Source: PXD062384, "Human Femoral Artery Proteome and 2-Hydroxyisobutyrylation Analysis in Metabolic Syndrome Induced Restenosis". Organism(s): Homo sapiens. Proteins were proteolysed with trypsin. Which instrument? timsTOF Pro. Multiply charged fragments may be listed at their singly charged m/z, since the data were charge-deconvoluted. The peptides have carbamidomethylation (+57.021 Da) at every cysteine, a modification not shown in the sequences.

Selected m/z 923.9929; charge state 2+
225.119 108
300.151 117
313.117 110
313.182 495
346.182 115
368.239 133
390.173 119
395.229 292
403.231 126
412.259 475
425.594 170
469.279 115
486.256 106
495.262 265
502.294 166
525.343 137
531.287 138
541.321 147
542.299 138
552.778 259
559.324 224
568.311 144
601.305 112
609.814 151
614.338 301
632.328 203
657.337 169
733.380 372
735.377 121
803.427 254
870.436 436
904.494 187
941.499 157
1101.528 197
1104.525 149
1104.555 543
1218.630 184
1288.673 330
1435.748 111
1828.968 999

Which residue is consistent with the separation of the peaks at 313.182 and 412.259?
The separation is 99.077, consistent with valine (V) at residue mass 99.068.

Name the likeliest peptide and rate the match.
QIAVFAIYAHTASEGLR
Probability correct: 99%

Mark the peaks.
b(3) = 313.182 | b(4)-17 = 395.229 | b(4) = 412.259 | internal-FAIY = 495.262 | b(5)-18 = 541.321 | b(5)-17 = 542.299 | y(10)(2+) = 552.778 | b(5) = 559.324 | y(6)-18 = 614.338 | y(6) = 632.328 | y(7) = 733.380 | y(15)(2+) = 803.427 | y(8) = 870.436 | y(10) = 1104.555 | y(12) = 1288.673 | y(13) = 1435.748

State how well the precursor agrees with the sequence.
-1.3 ppm, based on a calculated m/z of 923.9941.

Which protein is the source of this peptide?
Collagen alpha-1(XIV) chain (COL14A1, Q05707), residues 419 to 435.